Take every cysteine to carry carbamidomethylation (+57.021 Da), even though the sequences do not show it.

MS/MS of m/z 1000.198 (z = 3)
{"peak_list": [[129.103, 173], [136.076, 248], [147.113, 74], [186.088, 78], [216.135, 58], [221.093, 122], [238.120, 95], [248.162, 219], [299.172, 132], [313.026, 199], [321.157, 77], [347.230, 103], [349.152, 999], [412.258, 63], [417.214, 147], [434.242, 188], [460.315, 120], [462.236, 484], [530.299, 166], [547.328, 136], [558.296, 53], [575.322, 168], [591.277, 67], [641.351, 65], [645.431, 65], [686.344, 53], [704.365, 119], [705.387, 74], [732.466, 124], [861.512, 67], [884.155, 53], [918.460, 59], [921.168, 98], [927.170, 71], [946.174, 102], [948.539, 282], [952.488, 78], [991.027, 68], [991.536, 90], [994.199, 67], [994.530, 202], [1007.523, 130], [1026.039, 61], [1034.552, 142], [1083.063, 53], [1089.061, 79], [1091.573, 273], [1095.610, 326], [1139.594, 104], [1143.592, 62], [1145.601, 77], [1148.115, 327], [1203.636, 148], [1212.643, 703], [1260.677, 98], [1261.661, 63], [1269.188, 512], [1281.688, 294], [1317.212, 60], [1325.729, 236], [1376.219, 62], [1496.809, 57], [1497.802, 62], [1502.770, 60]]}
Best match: YGQLIEINSHSLFSKWFSESGKLVTK (99%)
Matched intensity: 84% | Backbone bonds with an ion: 19 of 25 | Protein: Pachytene checkpoint protein 2 homolog (TRIP13, Q15645) | Protein's organism: Homo sapiens | Precursor neutral mass: 2997.572 Da
Marked peaks: y1-H2O (129.103), imm Y (136.076), y1 (147.113), int. GQ (186.088), int. SK (216.135), b2 (221.093), y2 (248.162), int. GQL (299.172), a3 (321.157), y3 (347.230), b3 (349.152), int. GQLI (412.258), a4 (434.242), y4 (460.315), b4 (462.236), a5 (547.328), b5-NH3 (558.296), b5 (575.322), y11++ (641.351), y6 (645.431), b6 (704.365), y7 (732.466), y8 (861.512), y23+++ (884.155), y9 (948.539), b16++ (952.488), y17++ (991.027), y17++ iso1 (991.536), prec-H2O+++ (994.199), prec-NH3+++ (994.530), y18++ (1034.552), y19-NH3++ (1083.063), y19++ (1091.573), y10 (1095.610), y20-NH3++ (1139.594), y20++ (1148.115), y21-H2O++ (1203.636), y21++ (1212.643), y22-NH3++ (1260.677), y22++ (1269.188), y11 (1281.688), y23-NH3++ (1317.212), y23++ (1325.729), b24++ (1376.219), y13 (1496.809), y13 iso1 (1497.802), b13 (1502.770)

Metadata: The biological source of the sample is Homo sapiens. Enzyme used for proteolysis: trypsin. Fragmentation mode: HCD.